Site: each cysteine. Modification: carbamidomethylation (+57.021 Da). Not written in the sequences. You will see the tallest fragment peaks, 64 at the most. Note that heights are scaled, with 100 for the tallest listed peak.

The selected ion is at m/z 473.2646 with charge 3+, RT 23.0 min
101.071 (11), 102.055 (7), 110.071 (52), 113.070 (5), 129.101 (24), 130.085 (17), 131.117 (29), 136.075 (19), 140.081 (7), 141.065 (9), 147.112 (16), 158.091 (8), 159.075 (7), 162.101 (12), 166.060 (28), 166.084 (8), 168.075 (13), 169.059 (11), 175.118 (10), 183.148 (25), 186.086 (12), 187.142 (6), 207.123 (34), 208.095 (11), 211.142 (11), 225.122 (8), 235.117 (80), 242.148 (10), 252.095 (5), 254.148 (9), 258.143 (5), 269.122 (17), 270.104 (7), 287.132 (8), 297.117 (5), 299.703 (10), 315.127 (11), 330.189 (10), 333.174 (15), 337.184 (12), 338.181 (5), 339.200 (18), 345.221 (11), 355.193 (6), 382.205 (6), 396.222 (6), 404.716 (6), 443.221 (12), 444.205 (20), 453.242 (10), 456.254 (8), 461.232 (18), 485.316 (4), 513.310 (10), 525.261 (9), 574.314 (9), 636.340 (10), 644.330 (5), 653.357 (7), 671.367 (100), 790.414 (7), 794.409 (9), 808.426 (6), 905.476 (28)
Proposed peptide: IQGTIPHPIQGEK (prob. 0.99)
Modifications: none; Molecular formula: C63H104N18O19; Theoretical neutral mass: 1416.7725 Da; Matched intensity: 72%; Neutral mass: 1416.772 Da; Residues whose order the peaks leave open: I1-Q2, G3-I5, G11-E12
What each peak is:
147.11  y1
333.17  y3
461.23  y4
574.31  y5
671.37  y6
808.43  y7
404.72  y7^2
905.48  y8
453.24  y8^2
242.15  b2
636.34  b12^2
129.10  y1-H2O
130.09  y1-NH3
258.14  y2-H2O
443.22  y4-H2O
444.21  y4-NH3
653.36  y6-H2O
790.41  y7-H2O
644.33  y12-NH3^2
225.12  b2-NH3
382.21  b4-H2O
141.07  GT-H2O internal
158.09  QG-CO internal
159.08  GT internal
183.15  IP-CO internal
186.09  QG internal
207.12  PH-CO internal
211.14  IP internal
235.12  PH internal
269.12  QGT-H2O internal
287.13  QGT internal
297.12  QGE-H2O internal
315.13  QGE internal
339.20  PIQ internal
396.22  PIQG internal
525.26  PIQGE internal
101.07  Q immonium
102.06  E immonium
110.07  H immonium

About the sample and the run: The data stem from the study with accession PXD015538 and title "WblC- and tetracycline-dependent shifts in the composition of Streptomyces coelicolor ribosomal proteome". Sample from Streptomyces coelicolor A3(2). YEME cultures treated with 0.25 µg/ml tetracycline for 2 h; 70S ribosomes purified by sucrose gradient, urea denatured, reduced, alkylated, trypsin digested, C18 cleaned; nanoLC C18 100 min gradient, Q Exactive HCD, label-free quantification in MaxQuant. Conditions of this sample: strain: A3(2); material: 70S ribosome fraction; genotype: wild type; treatment: untreated. The sample was digested using trypsin. Acquired on Q Exactive with HCD.